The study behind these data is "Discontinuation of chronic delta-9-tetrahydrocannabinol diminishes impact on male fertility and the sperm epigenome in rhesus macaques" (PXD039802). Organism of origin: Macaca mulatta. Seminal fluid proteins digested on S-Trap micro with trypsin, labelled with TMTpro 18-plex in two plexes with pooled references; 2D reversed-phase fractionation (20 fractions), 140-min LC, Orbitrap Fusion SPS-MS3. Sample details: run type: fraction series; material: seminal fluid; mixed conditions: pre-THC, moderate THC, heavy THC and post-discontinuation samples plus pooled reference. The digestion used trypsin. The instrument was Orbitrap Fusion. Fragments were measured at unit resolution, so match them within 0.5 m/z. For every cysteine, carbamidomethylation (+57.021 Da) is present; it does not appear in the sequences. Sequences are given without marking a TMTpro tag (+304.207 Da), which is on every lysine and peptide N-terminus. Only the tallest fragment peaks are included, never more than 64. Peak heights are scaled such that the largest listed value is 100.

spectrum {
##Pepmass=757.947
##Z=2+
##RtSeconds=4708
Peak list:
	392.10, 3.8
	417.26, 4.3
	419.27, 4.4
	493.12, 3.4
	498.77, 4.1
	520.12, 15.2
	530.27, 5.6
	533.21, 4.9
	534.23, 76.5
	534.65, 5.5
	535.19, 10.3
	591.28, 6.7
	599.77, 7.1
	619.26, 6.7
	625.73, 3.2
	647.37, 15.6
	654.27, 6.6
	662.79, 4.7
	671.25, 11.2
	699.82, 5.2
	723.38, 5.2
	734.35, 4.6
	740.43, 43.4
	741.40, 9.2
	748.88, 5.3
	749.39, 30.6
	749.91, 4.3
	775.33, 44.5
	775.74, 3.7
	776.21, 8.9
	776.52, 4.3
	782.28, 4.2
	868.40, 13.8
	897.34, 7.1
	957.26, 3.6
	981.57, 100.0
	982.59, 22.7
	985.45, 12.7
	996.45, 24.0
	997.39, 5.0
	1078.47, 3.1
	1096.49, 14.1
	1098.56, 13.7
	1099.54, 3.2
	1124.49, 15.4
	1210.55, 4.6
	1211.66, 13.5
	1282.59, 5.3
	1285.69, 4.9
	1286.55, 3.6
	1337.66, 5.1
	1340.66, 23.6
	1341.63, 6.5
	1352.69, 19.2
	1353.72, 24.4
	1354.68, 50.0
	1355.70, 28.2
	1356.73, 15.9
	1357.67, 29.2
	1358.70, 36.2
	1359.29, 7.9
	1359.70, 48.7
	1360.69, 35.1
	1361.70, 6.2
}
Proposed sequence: NDLQPLLIER
Probability: 0.99
Runners-up: none
PTMs: only the fixed ones
Molecular formula: C61[13C]7H116N16[15N]2O20
Bond coverage: 8 of 9
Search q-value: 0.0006
From protein: Glutaminyl-peptide cyclotransferase (QPCT, G7N9U7)
Residues: 68-77
Peak identities:
417.26: y3
419.27: b1
530.27: y4
534.23: b2
619.26: a3
647.37: b3
723.38: y6-NH3
740.43: y6
741.40: y6 13C
748.88: prec-H2O^2
775.33: b4
868.40: y7
981.57: y8
982.59: y8 13C
985.45: b6
1078.47: y9-H2O
1096.49: y9
1098.56: b7
1099.54: b7 13C
1211.66: b8
1340.66: b9
1341.63: b9 13C